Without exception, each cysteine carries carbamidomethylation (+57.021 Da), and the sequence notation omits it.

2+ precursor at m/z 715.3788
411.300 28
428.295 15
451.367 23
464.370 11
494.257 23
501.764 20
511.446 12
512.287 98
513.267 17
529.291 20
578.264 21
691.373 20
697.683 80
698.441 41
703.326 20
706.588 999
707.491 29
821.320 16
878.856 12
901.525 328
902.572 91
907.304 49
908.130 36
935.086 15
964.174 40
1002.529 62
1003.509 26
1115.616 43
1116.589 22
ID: QWLTPLLNGEMK - 90%
PTMs: none
Theoretical neutral mass: 1428.7435 Da
Mass error: -0.3 ppm
Cleavages seen: 3 of 11
Neutral mass: 1428.743 Da
Order not shown by the fragments: Q1-W2, T4-L7, N8-K12
Fragment assignments: y9++ = 501.764; y5 = 578.264; y9 = 1002.529; y10 = 1115.616

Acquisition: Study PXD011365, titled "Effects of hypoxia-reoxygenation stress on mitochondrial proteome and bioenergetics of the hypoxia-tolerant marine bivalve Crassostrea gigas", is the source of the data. The biological material was derived from Magallana gigas. Recorded for this sample: material: gill mitochondria; extract: phosphoprotein-enriched mitochondrial proteins. The protease used was trypsin.